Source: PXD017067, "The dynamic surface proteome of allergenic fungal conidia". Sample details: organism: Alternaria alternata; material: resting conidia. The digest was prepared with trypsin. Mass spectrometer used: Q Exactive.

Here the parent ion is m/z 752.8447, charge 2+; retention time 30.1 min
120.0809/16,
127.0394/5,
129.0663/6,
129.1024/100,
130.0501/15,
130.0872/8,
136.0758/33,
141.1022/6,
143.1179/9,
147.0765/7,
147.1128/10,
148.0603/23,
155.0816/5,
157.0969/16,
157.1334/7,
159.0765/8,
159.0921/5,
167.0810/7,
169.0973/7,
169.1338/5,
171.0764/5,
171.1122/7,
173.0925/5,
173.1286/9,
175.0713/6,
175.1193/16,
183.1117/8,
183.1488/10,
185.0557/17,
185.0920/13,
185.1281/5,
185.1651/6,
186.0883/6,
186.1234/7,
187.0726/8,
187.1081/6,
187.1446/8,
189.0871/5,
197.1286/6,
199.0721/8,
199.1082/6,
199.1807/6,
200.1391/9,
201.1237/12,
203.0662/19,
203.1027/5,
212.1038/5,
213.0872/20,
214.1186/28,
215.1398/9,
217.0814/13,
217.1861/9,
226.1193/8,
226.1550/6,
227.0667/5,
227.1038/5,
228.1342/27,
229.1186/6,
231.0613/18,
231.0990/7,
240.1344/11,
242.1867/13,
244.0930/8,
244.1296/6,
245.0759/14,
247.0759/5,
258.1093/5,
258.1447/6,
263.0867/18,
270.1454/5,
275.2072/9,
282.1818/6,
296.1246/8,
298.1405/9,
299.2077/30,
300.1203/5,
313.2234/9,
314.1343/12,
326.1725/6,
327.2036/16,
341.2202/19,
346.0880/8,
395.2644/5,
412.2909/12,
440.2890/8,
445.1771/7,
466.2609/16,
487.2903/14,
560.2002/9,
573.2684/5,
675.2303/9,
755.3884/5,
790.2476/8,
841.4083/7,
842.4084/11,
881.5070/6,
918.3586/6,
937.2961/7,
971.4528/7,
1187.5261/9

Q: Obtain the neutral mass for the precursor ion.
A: 1503.675 Da [(m/z − 1.00728) × 2].

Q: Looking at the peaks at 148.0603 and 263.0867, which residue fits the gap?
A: For a gap of 115.0264, the match is aspartate (D), with residue mass 115.0269.

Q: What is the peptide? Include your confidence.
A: VGGLLKPSEMDDDE (near certain)

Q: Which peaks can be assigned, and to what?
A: {"129.1024": "a2+", "130.0501": "y1-H2O+", "148.0603": "y1+", "157.0969": "b2+", "186.1234": "a3+", "214.1186": "b3+", "228.1342": "int. GGL", "245.0759": "y2-H2O+", "263.0867": "y2+", "296.1246": "int. PSE-H2O", "299.2077": "a4+", "314.1343": "int. PSE", "327.2036": "b4+", "341.2202": "int. GGLL", "346.0880": "int. DDD", "412.2909": "a5+", "440.2890": "b5+", "445.1771": "int. PSEM", "560.2002": "int. PSEMD", "675.2303": "int. PSEMDD", "881.5070": "b9+"}

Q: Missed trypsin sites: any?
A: Zero missed sites.

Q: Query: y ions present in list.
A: y1 and y2.